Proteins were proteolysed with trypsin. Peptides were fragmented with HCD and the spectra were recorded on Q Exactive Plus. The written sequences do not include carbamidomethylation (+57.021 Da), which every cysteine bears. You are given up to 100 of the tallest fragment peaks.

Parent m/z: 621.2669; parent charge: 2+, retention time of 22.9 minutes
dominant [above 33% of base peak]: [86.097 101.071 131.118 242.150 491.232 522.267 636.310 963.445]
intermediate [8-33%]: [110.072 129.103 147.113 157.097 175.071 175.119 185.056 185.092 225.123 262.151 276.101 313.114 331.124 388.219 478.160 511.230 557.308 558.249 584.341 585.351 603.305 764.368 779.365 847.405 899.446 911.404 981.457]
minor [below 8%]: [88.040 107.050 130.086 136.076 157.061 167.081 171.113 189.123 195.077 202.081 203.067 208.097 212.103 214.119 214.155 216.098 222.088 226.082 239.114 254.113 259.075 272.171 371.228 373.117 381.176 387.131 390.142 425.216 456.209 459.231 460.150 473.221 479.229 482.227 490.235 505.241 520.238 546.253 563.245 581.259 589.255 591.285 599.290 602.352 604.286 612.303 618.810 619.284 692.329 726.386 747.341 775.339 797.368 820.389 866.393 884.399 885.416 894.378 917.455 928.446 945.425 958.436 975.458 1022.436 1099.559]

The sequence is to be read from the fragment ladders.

Given a precursor m/z of 621.2669 and a charge of 2+, the neutral mass equals 1240.519 Da.

In the y series, reading runs from the C-terminus and begins at water plus a proton (19.018):
y1 175.119: +156.101 = R
y2 262.151: +87.032 = S
y3 425.216: +163.065 = Y
y4 522.267: +97.051 = P
y5 636.310: +114.043 = N
y6 764.368: +128.058 = Q
y7 911.404: +147.036 = M(+15.99)
Difference between MH+ and the last y ion: 330.12 = an open gap

For the b series, read from the N-terminus and start from a proton (1.007):
b2 203.067: +202.060 = a mass that would fit A + M, or D + S
b3 331.124: +128.057 = Q
b4 478.160: +147.036 = M(+15.99)

Partial sequence: <202.060>QM[Oxidation]QNPYSR.

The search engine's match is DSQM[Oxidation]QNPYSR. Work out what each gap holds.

202.060 = DS (calculated 202.059)
Whole peptide: calculated 1240.514 Da, measured 1240.519.

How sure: 99%
Assignments:
175.119,y1
262.151,y2
425.216,y3
522.267,y4
636.310,y5
764.368,y6
911.404,y7
456.209,y7²⁺
520.238,y8²⁺
203.067,b2
331.124,b3
478.160,b4
505.241,y4-NH3
619.284,y5-NH3
747.341,y6-NH3
847.405,y7-CH4SO
894.378,y7-NH3
975.458,y8-CH4SO
1022.436,y8-NH3
511.230,y8-H2O²⁺
185.056,b2-H2O
313.114,b3-H2O
460.150,b4-H2O
88.040,a1
175.071,a2
390.142,int. M[Oxidation]QN
101.071,Q immonium
136.076,Y immonium